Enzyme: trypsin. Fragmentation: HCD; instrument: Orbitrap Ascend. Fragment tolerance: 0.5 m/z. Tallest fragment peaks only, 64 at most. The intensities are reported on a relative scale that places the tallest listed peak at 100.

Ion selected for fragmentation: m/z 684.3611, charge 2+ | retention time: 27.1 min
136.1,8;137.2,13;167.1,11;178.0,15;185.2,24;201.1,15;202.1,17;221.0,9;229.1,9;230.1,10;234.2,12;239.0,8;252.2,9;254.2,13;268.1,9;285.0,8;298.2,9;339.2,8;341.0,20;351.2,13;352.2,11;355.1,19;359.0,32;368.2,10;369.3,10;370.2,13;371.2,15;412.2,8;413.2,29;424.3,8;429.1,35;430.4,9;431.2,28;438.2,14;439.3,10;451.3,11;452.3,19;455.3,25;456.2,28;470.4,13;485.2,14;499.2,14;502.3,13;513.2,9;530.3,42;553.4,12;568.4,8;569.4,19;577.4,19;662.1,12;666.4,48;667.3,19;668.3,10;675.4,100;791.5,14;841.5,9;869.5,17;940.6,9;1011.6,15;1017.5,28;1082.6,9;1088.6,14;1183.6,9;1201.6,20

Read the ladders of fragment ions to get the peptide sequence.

The precursor at m/z 684.3611 with charge 2+ has a neutral mass of 1366.708 Da.

The y series is read from the C-terminus and starts from water plus a proton (19.018):
y? 185.2: +166.2 = an unresolved gap
y? 499.2: +314.0 = a gap that fits K/Q + W (order open)
y? 791.5: +292.3 = a gap that fits E + Y (order open)
y? 1017.5: +226.0 = a gap that fits E + P, or L/I + L/I (order open)
y? 1088.6: +71.1 = A
y? 1201.6: +113.0 = L/I
End of the y ladder to MH+: 166.1 = an unresolved gap

b series (read from the N-terminus; start 1.007, a proton):
b? 351.2: +350.2 = an unresolved gap
b? 577.4: +226.2 = a gap that fits E + P, or L/I + L/I (order open)
b? 869.5: +292.1 = a gap that fits E + Y (order open)
b? 940.6: +71.1 = A
b? 1011.6: +71.0 = A
b? 1082.6: +71.0 = A
b? 1183.6: +101.0 = T
From the last b ion to the whole peptide (MH+ - H2O): 166.1 = an unresolved gap

These steps get as far as [166.1]LA[226.2][292.1]AAAT[166.2], leaving the gaps open. Leu and Ile weigh the same, so both are written L.

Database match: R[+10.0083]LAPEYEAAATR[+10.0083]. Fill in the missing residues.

R[+10.0083] accounts for the 166.1 gap (calc. 166.109).
PE accounts for the 226.2 gap (calc. 226.095).
YE accounts for the 292.1 gap (calc. 292.106).
R[+10.0083] accounts for the 166.2 gap (calc. 166.109).
Whole peptide: calculated 1366.711 Da, measured 1366.708.

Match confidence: 99%
Marked peaks: 185.2 y1, 499.2 y5, 791.5 y7, 1017.5 y9, 1088.6 y10, 1201.6 y11, 351.2 b3, 577.4 b5, 869.5 b7, 940.6 b8, 1011.6 b9, 1082.6 b10, 1183.6 b11, 167.1 y1-H2O, 339.2 y3-H2O, 431.2 b4-NH3, 252.2 a2, 841.5 a7, 675.4 parent-H2O(2+), 136.1 Y immonium